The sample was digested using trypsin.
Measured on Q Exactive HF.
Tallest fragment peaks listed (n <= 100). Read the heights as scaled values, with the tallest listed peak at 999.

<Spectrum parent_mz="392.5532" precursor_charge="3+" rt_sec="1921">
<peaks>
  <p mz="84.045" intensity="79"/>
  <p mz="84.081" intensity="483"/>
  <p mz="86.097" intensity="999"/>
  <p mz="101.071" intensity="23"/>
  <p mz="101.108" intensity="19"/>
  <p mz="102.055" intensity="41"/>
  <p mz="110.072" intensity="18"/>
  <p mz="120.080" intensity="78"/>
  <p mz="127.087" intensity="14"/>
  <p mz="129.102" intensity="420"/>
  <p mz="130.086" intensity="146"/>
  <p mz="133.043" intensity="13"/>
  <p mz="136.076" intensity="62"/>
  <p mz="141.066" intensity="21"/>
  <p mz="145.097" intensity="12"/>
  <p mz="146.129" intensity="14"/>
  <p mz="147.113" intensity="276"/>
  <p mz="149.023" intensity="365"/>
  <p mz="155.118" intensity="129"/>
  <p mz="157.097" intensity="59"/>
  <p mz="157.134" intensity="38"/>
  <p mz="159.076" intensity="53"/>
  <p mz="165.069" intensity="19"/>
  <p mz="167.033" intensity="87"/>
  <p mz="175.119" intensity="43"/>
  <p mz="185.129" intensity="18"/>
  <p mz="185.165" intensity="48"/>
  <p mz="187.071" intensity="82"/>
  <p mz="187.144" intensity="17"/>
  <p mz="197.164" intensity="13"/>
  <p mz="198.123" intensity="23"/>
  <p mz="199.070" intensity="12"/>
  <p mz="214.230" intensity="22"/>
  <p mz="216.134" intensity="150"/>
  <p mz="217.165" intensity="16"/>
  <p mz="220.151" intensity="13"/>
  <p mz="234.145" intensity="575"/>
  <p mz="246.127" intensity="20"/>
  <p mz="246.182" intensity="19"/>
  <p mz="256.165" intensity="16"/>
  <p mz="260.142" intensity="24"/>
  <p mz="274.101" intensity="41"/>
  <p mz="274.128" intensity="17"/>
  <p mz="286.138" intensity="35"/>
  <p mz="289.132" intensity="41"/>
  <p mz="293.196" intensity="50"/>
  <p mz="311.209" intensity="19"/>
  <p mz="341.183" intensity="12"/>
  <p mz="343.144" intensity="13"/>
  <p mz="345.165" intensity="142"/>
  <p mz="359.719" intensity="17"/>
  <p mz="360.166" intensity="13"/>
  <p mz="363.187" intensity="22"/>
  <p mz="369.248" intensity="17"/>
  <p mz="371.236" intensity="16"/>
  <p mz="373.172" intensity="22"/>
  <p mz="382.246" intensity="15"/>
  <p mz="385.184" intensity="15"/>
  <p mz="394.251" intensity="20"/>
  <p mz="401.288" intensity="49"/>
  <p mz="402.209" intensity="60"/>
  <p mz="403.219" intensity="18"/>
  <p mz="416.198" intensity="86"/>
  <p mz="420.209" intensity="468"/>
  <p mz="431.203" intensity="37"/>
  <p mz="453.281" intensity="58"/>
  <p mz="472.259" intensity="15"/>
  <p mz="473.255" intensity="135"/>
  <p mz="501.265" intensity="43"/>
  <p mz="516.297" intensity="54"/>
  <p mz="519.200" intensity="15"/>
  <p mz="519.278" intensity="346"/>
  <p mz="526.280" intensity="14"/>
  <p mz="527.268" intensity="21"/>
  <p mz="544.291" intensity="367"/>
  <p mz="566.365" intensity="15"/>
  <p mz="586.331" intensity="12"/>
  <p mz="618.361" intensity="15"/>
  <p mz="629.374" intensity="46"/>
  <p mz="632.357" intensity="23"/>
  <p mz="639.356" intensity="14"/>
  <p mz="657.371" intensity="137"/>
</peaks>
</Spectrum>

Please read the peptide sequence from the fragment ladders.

The 3+ precursor at m/z 392.5532 corresponds to a neutral mass of 1174.638 Da.

From a start of water plus a proton (19.018), the y ions read from the C-terminal end:
y1 147.113: +128.095 = K
y2 234.145: +87.032 = S
y3 363.187: +129.042 = E
y4 420.209: +57.022 = G
y5 519.278: +99.069 = V
y6 632.357: +113.079 = L/I
Step from the last y ion to MH+: 543.29 = an unassigned stretch

Series: b; read from: N-terminus; start: a proton (1.007):
b2 289.132: +288.125 = a gap that may be C(+57.02) + K (this step gives no order)
b4 473.255: +184.123 = a gap that may be A + L/I (this step gives no order)
b5 544.291: +71.036 = A
b6 657.371: +113.080 = L/I

Putting the steps together: <gap 288.125><gap 184.123>ALVGESK. This is not a full sequence. Leu and Ile weigh the same, so both are written L.

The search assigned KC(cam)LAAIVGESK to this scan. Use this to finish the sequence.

Gap 288.125 -> KC(cam) (288.126)
Gap 184.123 -> LA (184.121)
Peptide mass: 1174.638 Da (calculated).

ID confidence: very strong
Ion assignments:
147.113	y1
234.145	y2
363.187	y3
420.209	y4
519.278	y5
260.142	y5 2+
632.357	y6
289.132	b2
473.255	b4
544.291	b5
657.371	b6
129.102	y1-H2O
130.086	y1-NH3
216.134	y2-H2O
501.265	y5-H2O
526.280	b5-H2O
527.268	b5-NH3
101.108	a1
516.297	a5
157.097	int VG
157.134	int LA-CO
159.076	int GE-CO
185.129	int LA
187.071	int GE
256.165	int LAA
274.101	int GES
286.138	int VGE
369.248	int LAAI
373.172	int VGES
416.198	int C(cam)LAA
84.045	imm. E-H2O
84.081	imm. K-NH3
86.097	imm. L/I
102.055	imm. E
133.043	imm. C(cam)